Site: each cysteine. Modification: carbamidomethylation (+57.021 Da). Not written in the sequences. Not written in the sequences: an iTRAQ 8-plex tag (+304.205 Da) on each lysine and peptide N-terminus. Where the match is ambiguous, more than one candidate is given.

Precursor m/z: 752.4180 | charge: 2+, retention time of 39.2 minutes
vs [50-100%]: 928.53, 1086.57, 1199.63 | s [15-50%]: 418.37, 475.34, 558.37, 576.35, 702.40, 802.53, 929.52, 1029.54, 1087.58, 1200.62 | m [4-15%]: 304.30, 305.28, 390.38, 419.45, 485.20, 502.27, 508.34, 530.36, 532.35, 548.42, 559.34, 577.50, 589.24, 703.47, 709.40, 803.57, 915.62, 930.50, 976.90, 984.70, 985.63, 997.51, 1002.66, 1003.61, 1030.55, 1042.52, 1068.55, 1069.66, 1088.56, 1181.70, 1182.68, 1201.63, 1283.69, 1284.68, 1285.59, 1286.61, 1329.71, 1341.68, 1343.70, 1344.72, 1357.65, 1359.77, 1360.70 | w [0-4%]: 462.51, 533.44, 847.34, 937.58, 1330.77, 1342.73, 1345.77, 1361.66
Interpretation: LGTPELSPTER
Confidence in the match: 99%
Mods: only the fixed ones; Error: -2.2 ppm; Share of listed intensity explained: 64%
Matched peaks:
mz,ion
304.30,y2
502.27,y4
589.24,y5
702.40,y6
928.53,y8
1029.54,y9
1086.57,y10
418.37,b1
475.34,b2
576.35,b3
802.53,b5
915.62,b6
1002.66,b7
1329.71,b10
485.20,y4-NH3
1068.55,y10-H2O
558.37,b3-H2O
984.70,b7-H2O
390.38,a1
548.42,a3
419.45,b1 M+1
577.50,b3 M+1
703.47,y6 M+1
803.57,b5 M+1
929.52,y8 M+1
985.63,b7-H2O M+1
1003.61,b7 M+1
1030.55,y9 M+1
1069.66,y10-H2O M+1
1087.58,y10 M+1
1330.77,b10 M+1

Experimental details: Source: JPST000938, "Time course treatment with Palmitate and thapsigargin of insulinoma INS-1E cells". Sample organism: Rattus rattus. The sample: material: INS-1E insulinoma cells; strain: INS-1E. Digestion of the proteins employed trypsin. MS2 spectra: CID, acquired on LTQ Orbitrap Velos. The fragment scans are low resolution (about ±0.5 m/z).